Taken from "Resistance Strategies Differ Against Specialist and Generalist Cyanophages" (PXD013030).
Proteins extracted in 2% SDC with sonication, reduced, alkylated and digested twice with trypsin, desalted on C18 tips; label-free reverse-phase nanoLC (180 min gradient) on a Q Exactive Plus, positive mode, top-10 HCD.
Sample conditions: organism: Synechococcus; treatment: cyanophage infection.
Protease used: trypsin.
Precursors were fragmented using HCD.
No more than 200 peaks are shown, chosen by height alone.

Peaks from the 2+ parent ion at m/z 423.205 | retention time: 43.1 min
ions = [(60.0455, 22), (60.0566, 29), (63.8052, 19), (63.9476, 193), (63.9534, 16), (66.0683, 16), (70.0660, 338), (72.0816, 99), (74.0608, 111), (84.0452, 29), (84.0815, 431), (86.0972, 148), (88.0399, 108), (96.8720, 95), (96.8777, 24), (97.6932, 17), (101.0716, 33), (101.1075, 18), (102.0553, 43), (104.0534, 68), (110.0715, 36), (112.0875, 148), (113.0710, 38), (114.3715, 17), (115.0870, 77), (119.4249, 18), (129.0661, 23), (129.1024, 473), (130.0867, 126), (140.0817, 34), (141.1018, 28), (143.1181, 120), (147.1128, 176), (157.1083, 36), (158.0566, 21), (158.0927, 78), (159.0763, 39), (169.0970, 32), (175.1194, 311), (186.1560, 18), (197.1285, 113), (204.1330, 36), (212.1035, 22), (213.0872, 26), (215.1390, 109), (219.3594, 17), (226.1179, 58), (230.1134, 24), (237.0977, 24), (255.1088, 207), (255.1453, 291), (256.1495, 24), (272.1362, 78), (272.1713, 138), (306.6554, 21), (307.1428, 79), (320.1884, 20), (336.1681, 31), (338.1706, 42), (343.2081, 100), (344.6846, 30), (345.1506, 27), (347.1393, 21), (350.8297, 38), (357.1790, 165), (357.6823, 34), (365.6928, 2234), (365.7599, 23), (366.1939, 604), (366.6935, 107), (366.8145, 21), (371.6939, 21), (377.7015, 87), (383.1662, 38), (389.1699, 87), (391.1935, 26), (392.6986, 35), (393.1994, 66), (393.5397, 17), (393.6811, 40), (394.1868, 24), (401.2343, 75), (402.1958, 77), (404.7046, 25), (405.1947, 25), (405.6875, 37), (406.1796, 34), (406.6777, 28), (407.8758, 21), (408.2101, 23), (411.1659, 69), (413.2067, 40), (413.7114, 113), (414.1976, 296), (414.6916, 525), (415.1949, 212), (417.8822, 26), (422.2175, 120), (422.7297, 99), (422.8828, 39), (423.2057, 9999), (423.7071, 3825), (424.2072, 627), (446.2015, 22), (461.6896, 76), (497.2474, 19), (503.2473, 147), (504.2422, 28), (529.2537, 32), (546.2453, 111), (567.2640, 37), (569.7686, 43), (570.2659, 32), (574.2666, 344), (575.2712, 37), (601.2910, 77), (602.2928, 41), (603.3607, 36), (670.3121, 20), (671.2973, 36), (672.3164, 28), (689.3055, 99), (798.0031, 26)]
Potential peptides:
1. DRAC[Carbamidomethyl]APR (prob. 90%)
Molecular formula: C32H56N14O11S | Intensity explained: 80% | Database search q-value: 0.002 | Precursor neutral mass: 844.395 Da
Fragment matches:
parent(2+): 423.2057
parent(2+)+i: 423.7071
y6(2+): 365.6928
parent(2+)+2i: 424.2072
y6(2+)+i: 366.1939
parent-NH3(2+): 414.6916
y5: 574.2666
imm P: 70.0660
y1: 175.1194
parent-H2O(2+): 414.1976
y2-NH3: 255.1453
parent-NH3(2+)+i: 415.1949
b2-NH3: 255.1088
y6-NH3(2+): 357.1790
imm R-NH3: 112.0875
y4: 503.2473
y2: 272.1713
a1: 88.0399
y6(2+)+2i: 366.6935
y3: 343.2081
y1-NH3: 158.0927
b2: 272.1362
y5+i: 575.2712
y1-H2O: 157.1083
b6: 671.2973
y6-NH3(2+)+i: 357.6823
internal AP: 169.0970
internal AP-CO: 141.1018
y2-NH3+i: 256.1495